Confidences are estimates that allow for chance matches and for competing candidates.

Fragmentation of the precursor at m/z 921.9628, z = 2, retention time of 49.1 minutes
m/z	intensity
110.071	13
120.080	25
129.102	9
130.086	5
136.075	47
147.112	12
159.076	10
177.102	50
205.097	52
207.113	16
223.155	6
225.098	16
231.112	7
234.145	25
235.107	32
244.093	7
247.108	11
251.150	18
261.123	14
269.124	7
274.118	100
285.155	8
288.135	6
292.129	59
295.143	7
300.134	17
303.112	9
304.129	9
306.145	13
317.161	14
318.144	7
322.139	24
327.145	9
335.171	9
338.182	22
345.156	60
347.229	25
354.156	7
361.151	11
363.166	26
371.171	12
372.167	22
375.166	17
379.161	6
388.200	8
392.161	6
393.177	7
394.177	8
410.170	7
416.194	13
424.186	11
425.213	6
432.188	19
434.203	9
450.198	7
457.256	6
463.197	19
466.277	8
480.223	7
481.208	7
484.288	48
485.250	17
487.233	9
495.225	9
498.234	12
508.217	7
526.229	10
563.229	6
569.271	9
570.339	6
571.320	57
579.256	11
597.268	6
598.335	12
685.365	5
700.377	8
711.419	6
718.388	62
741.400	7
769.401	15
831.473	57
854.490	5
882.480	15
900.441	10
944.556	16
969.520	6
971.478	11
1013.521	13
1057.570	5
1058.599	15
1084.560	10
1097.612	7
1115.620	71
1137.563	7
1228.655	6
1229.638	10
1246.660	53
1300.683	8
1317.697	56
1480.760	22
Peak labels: 147.112 [y1]; 234.145 [y2]; 347.229 [y3]; 484.288 [y4]; 571.320 [y5]; 718.388 [y6]; 831.473 [y7]; 944.556 [y8]; 1058.599 [y9]; 1115.620 [y10]; 1246.660 [y11]; 1317.697 [y12]; 1480.760 [y13]; 205.097 [b2]; 292.129 [b3]; 363.166 [b4]; 526.229 [b5]; 597.268 [b6]; 129.102 [y1-18]; 130.086 [y1-17]; 466.277 [y4-18]; 700.377 [y6-18]; 1097.612 [y10-18]; 1228.655 [y11-18]; 1229.638 [y11-17]; 274.118 [b3-18]; 345.156 [b4-18]; 508.217 [b5-18]; 579.256 [b6-18]; 177.102 [a2]; 335.171 [a4]; 498.234 [a5]; 569.271 [a6]; 159.076 [int SA]; 207.113 [int FS-28]; 223.155 [int HL-28]; 225.098 [int SH]; 235.107 [int FS]; 251.150 [int HL]; 285.155 [int GNI]; 288.135 [int FSA-18]; 303.112 [int MGN]; 304.129 [int SAY-18]; 306.145 [int FSA]; 322.139 [int SAY]; 338.182 [int SHL]; 354.156 [int FSH-18]; 372.167 [int FSH]; 393.177 [int SAYA]; 416.194 [int MGNI]; 425.213 [int SHLS]; 485.250 [int IFSH]; 110.071 [immonium H]; 120.080 [immonium F]; 136.075 [immonium Y]
Candidate: GFSAYAMGNIIFSHLSK
ID confidence: almost certain, 99%
Modified residues: none
Elemental formula: C85H127N21O23S
Calculated mass: 1841.9134 Da
Cleavages seen: 15 of 16
Neutral mass: 1841.911 Da

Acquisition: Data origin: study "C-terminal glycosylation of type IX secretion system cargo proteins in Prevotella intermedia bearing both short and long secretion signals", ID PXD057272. Taxonomy: Prevotella intermedia ATCC 25611 = DSM 20706. Experimental condition: strain: ATCC 25611; medium: brain-heart infusion and tryptic soy broth with hemin, vitamin K and cysteine; time: 24 h growth. Protein cleavage by trypsin. Spectrometer: Orbitrap Fusion Lumos.